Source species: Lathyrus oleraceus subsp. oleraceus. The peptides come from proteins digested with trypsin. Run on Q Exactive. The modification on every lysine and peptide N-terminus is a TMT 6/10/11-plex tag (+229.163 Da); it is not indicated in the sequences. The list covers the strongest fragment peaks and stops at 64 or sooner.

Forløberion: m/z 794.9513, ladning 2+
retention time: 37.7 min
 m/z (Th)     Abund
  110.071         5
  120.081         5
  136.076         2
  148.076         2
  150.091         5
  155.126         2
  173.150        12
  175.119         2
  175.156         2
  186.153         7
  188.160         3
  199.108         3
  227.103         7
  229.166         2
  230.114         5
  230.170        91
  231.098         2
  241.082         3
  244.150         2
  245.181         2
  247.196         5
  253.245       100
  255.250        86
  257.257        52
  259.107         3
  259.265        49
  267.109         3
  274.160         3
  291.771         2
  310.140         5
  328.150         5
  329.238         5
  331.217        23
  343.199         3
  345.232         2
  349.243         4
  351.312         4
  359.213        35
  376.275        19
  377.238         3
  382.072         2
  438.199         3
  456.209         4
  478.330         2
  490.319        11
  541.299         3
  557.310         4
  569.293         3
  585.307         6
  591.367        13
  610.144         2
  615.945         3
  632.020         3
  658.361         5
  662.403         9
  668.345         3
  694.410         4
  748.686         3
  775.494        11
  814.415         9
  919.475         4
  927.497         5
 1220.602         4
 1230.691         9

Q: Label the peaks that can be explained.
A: 230.170 whole tag | 310.140 internal PET-H2O | 328.150 internal PET | 331.217 a1+ | 343.199 internal TQL | 359.213 b1+ | 376.275 y1+ | 456.209 internal PETQ | 490.319 y2+ | 557.310 a3+ | 569.293 internal PETQL | 585.307 b3+ | 591.367 y3+ | 662.403 y4+ | 668.345 b4-H2O+ | 775.494 y5+ | 814.415 b5+ | 927.497 b6+ | 1230.691 y9+

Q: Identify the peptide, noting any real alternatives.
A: EPETQLATNK (0.99)

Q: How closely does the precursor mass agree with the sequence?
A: Expected m/z 794.9510; deviation +0.4 ppm.

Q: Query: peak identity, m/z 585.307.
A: The peak at m/z 585.307 is the ion b3+, which here means the first 3 residues (EPE), charge 1+.